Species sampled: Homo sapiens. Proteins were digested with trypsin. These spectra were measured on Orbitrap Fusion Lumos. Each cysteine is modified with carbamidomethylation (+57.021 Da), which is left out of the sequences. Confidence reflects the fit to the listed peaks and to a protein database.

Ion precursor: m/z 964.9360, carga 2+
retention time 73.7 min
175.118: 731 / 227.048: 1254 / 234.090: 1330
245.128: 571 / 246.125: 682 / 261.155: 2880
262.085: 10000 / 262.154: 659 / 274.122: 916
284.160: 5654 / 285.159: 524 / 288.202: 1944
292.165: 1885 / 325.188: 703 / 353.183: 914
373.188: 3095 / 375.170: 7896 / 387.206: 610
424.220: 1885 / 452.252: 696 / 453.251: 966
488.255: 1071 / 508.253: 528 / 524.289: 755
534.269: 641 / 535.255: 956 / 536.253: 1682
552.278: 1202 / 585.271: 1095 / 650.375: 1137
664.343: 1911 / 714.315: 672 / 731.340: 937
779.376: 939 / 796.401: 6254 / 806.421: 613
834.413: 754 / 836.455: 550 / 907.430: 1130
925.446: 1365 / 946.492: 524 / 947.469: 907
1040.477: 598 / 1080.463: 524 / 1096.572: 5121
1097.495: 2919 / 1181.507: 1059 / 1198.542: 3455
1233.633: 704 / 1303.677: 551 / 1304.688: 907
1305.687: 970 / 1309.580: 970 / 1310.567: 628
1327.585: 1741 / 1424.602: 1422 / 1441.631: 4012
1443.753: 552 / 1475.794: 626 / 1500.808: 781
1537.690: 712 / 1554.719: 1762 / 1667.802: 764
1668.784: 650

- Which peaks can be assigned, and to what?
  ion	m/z
y2 +KN	261.155
y3 +Y	424.220
y4 +Q	552.278
y6 +PF	796.401
y7 +E	925.446
y8 +D	1040.477
y9 +G	1097.495
y10 +T	1198.542
y11 +E	1327.585
y12 +N	1441.631
y13 +L	1554.719
y14 +L	1667.802
y14++	834.413
b2 +TC	262.085
b3 +L	375.170
b4 +L	488.255
b6 +NE	731.340
y4-H2O	534.269
y4-NH3	535.255
y6-NH3	779.376
y7-H2O	907.430
y9-NH3	1080.463
y10-NH3	1181.507
y11-H2O	1309.580
y11-NH3	1310.567
y12-NH3	1424.602
y13-NH3	1537.690
b5-NH3	585.271
b6-NH3	714.315
a2	234.090
int. PF	245.128
int. CL	274.122
int. YK	292.165
int. PFQ	373.188
int. CLL	387.206
int. PFQY	536.253
int. PFQYK	664.343

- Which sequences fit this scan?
  TCLLNETGDEPFQYKN 0.99

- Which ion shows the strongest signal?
  Peak at m/z 262.085, assigned b2: the first 2 residues (TC), charge 1+.

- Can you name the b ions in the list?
  b2, b3, b4 and b6.

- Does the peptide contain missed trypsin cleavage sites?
  1 altogether: after K15.

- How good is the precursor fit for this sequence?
  -2.5 ppm, based on a calculated m/z of 964.9384.